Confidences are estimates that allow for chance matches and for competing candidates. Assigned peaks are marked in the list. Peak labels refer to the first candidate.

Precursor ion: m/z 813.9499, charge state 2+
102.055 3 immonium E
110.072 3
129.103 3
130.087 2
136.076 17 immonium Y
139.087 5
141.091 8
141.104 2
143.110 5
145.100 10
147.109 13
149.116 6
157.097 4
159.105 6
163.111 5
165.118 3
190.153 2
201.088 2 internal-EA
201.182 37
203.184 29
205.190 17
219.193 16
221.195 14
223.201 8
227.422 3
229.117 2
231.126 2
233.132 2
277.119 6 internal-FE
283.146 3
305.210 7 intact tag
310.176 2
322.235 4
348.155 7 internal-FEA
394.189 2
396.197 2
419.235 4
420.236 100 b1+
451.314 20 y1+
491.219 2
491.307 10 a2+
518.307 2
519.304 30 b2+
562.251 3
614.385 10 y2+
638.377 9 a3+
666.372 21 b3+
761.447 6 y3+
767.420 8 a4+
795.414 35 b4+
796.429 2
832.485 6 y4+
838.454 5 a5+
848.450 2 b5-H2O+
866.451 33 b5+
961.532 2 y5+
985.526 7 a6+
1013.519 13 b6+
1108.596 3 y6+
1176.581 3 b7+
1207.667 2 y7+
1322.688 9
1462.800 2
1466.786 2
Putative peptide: [iTRAQ8plex]-DVFEAFYK[iTRAQ8plex] (99%)
Modifications: an iTRAQ 8-plex tag on the N-terminus and an iTRAQ 8-plex tag on K8
Explained intensity: 60%
Backbone bonds with an ion: 7 of 7
Order taken from the database: none

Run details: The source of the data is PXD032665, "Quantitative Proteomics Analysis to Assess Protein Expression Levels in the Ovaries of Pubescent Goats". Organism of origin: Capra hircus. Recorded for this sample: strain: Anhui white goat; material: ovary; itraq mix: prepubertal and pubertal ovaries. The digesting enzyme was trypsin. Instrument used: Q Exactive HF.